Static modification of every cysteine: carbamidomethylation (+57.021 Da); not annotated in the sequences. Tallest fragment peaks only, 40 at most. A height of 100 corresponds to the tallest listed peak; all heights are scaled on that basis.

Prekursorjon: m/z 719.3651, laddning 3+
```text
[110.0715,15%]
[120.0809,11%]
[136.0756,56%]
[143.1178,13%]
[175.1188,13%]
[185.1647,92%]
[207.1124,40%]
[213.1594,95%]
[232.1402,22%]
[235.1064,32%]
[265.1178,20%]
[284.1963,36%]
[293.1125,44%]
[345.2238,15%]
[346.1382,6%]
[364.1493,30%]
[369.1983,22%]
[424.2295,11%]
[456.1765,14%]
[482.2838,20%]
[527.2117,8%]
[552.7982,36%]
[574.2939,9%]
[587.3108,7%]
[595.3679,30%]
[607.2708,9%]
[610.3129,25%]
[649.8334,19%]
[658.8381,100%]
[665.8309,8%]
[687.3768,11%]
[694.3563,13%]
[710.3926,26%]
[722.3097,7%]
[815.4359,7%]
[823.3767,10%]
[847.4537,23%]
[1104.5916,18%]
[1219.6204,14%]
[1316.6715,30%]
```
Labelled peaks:
mz,ion
175.1188,y1
232.1402,y2
369.1983,y3
482.2838,y4
595.3679,y5
710.3926,y6
847.4537,y7
424.2295,y7(2+)
1104.5916,y10
552.7982,y10(2+)
527.2117,SYEF internal
110.0715,imm(H)
120.0809,imm(F)
136.0756,imm(Y)
Possible peptides: {"ILSYEFANNGSLHDILHGR": "90%"}
Mods: none; Molecular formula: C96H146N28O29; Precursor error: -3.5 ppm; Bonds covered: 8 of 18; Order not fixed by the main ion series: I1-N9, G10-L12

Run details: Proteins were proteolysed with trypsin. Spectra from Q Exactive HF, fragmentation method HCD.